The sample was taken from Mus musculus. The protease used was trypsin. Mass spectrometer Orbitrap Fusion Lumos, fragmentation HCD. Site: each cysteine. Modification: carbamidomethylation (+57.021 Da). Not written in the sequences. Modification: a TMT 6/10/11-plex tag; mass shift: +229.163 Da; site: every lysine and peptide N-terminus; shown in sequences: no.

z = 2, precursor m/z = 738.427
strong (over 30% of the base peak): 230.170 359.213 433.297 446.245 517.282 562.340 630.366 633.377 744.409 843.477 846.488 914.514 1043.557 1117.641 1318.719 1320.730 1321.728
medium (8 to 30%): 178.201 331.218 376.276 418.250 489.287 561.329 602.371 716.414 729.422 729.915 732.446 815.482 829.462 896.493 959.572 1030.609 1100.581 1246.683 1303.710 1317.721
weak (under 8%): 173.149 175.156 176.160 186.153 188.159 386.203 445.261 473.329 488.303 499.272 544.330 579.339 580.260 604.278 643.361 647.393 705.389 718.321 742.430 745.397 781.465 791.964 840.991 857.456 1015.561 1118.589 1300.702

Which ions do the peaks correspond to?
- 230.170: tag ion
- 331.218: a1
- 359.213: b1
- 376.276: y1
- 386.203: internal-SAIN
- 418.250: a2
- 433.297: y2
- 446.245: b2
- 489.287: a3
- 499.272: b3-18
- 517.282: b3
- 544.330: y3-18
- 562.340: y3
- 602.371: a4
- 630.366: b4
- 633.377: y4
- 716.414: a5
- 729.422: prec-18^2+
- 729.915: prec-17^2+
- 732.446: y5
- 744.409: b5
- 815.482: a6
- 829.462: y6-17
- 843.477: b6
- 846.488: y6
- 914.514: b7
- 959.572: y7
- 1015.561: a8
- 1030.609: y8
- 1043.557: b8
- 1100.581: b9
- 1117.641: y9

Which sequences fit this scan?
ESAINVAEGK
Confidence: 99%
Lower-ranked matches: nothing close

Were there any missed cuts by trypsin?
It has none.

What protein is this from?
Stomatin-like protein 2, mitochondrial (Stoml2, Q99JB2), residues 212 to 221.

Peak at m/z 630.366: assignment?
m/z 630.366 corresponds to b4, i.e. the first 4 residues (ESAI), charge 1+.